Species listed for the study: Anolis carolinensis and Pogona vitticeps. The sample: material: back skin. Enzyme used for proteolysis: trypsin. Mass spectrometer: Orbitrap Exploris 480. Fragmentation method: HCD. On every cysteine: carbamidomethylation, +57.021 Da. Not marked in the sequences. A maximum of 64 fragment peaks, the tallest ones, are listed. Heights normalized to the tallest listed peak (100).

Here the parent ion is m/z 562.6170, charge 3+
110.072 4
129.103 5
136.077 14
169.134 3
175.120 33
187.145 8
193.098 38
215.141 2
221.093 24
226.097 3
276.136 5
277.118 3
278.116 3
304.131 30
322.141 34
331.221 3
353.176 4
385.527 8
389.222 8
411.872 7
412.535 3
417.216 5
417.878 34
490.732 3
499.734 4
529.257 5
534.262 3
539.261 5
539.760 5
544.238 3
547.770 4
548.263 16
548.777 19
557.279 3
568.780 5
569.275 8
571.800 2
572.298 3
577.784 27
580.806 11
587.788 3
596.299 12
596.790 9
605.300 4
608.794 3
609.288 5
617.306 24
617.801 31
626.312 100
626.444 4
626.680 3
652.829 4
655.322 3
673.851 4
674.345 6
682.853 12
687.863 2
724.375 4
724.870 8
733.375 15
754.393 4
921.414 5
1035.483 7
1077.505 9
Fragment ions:
y(1) +R	175.120
y(2) +R	331.221
y(8)(2+)	529.257
y(9)(2+) +P	577.784
y(10)(2+) +P	626.312
y(11)(2+) +L	682.853
y(12)(2+) +T	733.375
b(2) +GY	221.093
b(3) +T	322.141
y(9)-18(2+)	568.780
y(9)-17(2+)	569.275
y(10)-18(2+)	617.306
y(10)-17(2+)	617.801
y(11)-18(2+)	673.851
y(11)-17(2+)	674.345
y(12)-18(2+)	724.375
y(12)-17(2+)	724.870
b(3)-18	304.131
b(4)-18	417.216
a(2)	193.098
internal TL-28	187.145
internal TL	215.141
immonium H	110.072
immonium Y	136.077
Proposed peptide: GYTLPPHCSRGERR
Conf.: high, 99%
Modifications: only the fixed ones | Calculated mass: 1684.8216 Da | Share of listed intensity explained: 65% | Cleavages seen: 7 of 13 | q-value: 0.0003